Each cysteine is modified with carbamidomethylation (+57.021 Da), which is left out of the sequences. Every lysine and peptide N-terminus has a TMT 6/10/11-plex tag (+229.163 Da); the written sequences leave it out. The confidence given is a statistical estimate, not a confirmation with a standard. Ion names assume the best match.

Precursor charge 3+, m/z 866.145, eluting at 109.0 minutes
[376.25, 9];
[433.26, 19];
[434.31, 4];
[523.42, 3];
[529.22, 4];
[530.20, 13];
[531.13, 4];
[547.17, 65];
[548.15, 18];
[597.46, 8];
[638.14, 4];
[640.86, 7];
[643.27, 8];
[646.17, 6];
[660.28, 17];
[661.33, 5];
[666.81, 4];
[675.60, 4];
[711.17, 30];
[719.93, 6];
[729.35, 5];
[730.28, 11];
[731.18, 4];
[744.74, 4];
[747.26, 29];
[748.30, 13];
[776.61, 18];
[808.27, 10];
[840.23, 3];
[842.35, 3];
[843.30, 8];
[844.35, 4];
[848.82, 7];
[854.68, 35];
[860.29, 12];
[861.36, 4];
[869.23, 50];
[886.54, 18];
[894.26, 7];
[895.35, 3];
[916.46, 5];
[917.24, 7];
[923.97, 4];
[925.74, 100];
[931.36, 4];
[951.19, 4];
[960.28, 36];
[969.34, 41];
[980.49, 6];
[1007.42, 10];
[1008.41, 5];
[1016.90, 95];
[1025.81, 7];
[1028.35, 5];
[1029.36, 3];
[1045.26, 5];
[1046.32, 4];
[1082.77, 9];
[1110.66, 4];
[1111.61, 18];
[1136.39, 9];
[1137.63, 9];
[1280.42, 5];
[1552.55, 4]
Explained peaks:
376.25  y(1)
433.26  y(2)
434.31  y(2) iso1
530.20  y(3)-NH3
531.13  y(3)-NH3 iso1
547.17  y(3) or b(2)
643.27  y(4)-NH3
646.17  b(3)
660.28  y(4)
661.33  y(4) iso1
711.17  b(11)-H2O++ or b(11)-NH3++
719.93  b(11)++
730.28  y(5)-NH3 or b(4)-NH3
747.26  b(4) or y(5)
776.61  b(12)++
842.35  y(6)-H2O
869.23  b(14)++
894.26  b(5)
895.35  b(5) iso1
925.74  y(16)++ or b(15)++
931.36  y(7)
969.34  b(16)++
1007.42  b(6)
1008.41  b(6) iso1
1082.77  b(18)++
1136.39  b(7)
1280.42  b(9)
Plausible peptides:
1) MWVTFLEGSSALNALSLNGK 0.99
Matched intensity: 55%
Species: Mus musculus
Precursor neutral mass: 2595.413 Da
Order taken from the database: M1-V3, T4-F5, G8-S9, S10-A11, L15-S16, L17-N18

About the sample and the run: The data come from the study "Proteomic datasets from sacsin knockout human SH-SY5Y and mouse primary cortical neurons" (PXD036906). The sample was taken from Mus musculus. Digestion: trypsin. Ion dissociation was performed by CID. Fragments were measured at unit resolution, so match them within 0.5 m/z.